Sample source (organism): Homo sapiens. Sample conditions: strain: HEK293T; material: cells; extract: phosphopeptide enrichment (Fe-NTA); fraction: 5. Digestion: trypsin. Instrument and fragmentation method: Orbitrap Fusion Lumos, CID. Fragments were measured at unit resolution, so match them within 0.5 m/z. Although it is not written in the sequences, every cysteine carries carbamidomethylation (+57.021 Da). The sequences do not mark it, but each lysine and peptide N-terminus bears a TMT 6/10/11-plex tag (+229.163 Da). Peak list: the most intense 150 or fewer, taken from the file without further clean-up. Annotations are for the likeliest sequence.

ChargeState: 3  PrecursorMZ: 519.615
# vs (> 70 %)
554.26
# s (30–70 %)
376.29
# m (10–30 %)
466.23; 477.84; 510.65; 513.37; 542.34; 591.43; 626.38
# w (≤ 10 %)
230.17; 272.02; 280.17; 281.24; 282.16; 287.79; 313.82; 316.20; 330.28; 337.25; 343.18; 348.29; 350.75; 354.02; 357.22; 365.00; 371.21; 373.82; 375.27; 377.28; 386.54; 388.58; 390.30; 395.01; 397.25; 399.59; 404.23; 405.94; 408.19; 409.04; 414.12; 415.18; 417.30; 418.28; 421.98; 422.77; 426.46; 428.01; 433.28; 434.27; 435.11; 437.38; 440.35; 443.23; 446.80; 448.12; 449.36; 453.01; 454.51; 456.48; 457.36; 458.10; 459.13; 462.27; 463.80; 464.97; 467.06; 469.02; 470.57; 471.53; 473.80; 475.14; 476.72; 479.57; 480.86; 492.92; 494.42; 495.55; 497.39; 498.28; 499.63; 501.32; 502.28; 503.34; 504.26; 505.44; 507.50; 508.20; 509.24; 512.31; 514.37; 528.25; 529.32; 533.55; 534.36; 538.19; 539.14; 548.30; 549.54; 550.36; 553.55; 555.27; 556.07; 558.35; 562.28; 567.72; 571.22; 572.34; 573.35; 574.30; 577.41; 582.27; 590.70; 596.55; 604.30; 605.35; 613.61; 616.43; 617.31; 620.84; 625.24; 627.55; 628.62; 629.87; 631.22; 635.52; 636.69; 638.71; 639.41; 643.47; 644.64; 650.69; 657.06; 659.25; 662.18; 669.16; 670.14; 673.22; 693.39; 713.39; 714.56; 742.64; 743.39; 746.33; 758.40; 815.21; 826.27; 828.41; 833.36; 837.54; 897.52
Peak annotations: y5-H3PO4 2+ = 373.82; y1 = 376.29; y1 13C = 377.28; y6-H3PO4 2+ = 417.30; y5 2+ = 422.77; b7-H3PO4 2+ = 449.36; y6 2+ = 466.23; y7-H3PO4 2+ = 473.80; b8-H3PO4 2+ = 477.84; y2 = 505.44; b3 = 513.37; b3 13C = 514.37; b9-H3PO4 2+ = 542.34; y3 = 562.28; b9 2+ = 591.43; b4 = 626.38; b4 13C = 627.55; b5 = 713.39; b5 13C = 714.56; b6 = 828.41; y6-H3PO4 = 833.36
Putative peptide: LAVISDS[+79.9663]GEK
Assignment confidence: confident, 99%
Monoisotopic mass: 1555.8264 Da
Intensity explained: 40%
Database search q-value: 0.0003
Source protein: Histone-lysine N-methyltransferase 2A (KMT2A, Q03164)
Position in protein: 2949-2958
Organism: Homo sapiens
Observed mass: 1555.823 Da
Order not fixed by the main ion series: L1-V3